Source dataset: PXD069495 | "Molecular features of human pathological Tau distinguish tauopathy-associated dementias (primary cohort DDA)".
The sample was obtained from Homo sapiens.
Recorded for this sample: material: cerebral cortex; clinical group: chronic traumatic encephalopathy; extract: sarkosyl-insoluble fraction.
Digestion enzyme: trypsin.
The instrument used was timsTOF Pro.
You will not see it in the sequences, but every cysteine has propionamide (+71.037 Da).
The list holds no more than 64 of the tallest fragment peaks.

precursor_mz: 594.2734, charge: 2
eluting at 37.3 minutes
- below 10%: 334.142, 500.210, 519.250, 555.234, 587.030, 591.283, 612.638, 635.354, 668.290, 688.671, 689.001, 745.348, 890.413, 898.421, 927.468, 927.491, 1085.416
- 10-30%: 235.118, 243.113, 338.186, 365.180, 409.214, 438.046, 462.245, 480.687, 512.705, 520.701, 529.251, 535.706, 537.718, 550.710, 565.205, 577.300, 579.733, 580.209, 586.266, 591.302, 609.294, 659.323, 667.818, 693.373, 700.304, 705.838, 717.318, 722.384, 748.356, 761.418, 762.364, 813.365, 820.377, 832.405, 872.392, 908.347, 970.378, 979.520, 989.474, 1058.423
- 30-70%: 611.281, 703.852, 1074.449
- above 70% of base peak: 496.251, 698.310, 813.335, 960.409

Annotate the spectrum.
338.186: y(2) +YR, 409.214: y(3) +A, 496.251: y(4) +S, 611.281: y(5) +N[Deamidated], 698.310: y(6) +S, 813.335: y(7) +D, 960.409: y(8) +F, 1074.449: y(9) +N, 537.718: y(9)^2

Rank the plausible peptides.
INFDSN[Deamidated]SAYR
Probability correct: 99%
Also possible: -

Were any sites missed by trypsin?
It has none.

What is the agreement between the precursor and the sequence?
Error +5.7 ppm vs. calculated m/z 594.2700.

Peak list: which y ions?
y2, y3, y4, y5, y6, y7, y8 and y9.